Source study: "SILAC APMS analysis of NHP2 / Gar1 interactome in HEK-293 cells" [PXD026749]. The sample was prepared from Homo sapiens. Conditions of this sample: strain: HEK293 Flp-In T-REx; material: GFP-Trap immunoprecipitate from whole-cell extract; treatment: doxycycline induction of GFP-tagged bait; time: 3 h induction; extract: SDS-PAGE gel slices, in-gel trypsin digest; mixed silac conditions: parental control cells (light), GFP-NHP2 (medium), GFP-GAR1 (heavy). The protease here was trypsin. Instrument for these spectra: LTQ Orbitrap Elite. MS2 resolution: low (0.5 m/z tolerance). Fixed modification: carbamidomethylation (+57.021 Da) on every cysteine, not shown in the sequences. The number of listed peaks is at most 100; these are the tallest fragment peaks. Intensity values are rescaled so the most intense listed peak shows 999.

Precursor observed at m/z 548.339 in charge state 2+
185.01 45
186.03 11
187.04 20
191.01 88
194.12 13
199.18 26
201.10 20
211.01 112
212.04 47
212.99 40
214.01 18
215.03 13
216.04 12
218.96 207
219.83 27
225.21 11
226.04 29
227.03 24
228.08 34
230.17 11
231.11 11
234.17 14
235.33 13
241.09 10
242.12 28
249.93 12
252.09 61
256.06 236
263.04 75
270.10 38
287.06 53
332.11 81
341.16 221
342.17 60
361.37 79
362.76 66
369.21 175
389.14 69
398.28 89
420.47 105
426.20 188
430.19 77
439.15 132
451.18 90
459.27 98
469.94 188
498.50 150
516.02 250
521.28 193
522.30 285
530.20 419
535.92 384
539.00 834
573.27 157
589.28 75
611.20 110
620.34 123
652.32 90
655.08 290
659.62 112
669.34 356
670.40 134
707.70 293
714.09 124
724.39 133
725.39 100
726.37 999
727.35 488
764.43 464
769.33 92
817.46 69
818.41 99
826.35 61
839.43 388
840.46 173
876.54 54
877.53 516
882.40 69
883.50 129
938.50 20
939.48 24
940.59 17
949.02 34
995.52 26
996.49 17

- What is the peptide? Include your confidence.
  FALGSVVAVTK(+4) 0.99

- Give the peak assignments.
  252.09 y2, 521.28 y5, 620.34 y6, 764.43 y8, 877.53 y9, 439.15 y9(2+), 218.96 b2, 332.11 b3, 389.14 b4, 201.10 b2-18, 826.35 b9-18, 191.01 a2, 539.00 prec-18(2+)

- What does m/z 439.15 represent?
  At m/z 439.15 the ion is y9(2+), which denotes the last 9 residues (LGSVVAVTK), charge 2+.

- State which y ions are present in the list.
  y2, y5, y6, y8 and y9.

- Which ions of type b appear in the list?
  b2, b3 and b4.